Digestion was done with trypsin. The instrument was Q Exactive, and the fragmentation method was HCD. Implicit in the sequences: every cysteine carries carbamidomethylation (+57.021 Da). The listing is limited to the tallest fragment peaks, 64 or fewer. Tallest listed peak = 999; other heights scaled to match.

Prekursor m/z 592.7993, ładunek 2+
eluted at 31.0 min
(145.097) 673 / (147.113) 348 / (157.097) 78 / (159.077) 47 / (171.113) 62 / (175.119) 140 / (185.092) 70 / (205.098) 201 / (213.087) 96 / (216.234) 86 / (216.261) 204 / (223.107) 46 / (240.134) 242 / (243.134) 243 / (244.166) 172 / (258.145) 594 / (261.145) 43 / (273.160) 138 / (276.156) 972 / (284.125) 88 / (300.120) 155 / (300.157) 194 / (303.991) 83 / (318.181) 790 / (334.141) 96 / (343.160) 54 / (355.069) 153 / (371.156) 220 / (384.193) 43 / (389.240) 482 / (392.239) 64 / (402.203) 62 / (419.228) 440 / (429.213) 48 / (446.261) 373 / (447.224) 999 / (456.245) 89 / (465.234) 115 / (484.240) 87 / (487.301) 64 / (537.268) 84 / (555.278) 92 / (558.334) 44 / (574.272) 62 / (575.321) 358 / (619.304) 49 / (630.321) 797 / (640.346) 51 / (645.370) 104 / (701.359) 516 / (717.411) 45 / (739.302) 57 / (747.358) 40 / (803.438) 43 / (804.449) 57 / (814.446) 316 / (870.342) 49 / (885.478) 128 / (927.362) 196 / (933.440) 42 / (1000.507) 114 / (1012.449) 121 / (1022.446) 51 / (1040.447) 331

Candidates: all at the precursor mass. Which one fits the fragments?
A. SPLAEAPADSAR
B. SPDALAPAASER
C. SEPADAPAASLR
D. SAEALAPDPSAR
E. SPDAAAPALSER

B, that is, SPDALAPAASER. The matched b and y ions number 3 for A, 11 for B, 1 for C, 2 for D and 8 for E.

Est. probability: 0.99
Interpreted peaks: 630.321: y6, 701.359: y7, 814.446: y8, 240.134: internal APA, 371.156: b4, 300.157: internal DAL, 300.120: b3, 175.119: y1, 885.478: y9, 1000.507: y10, 555.278: b6, 456.245: a5, 284.125: internal PDA, 484.240: b5, 537.268: b6-H2O, 157.097: a2, 185.092: b2, 343.160: a4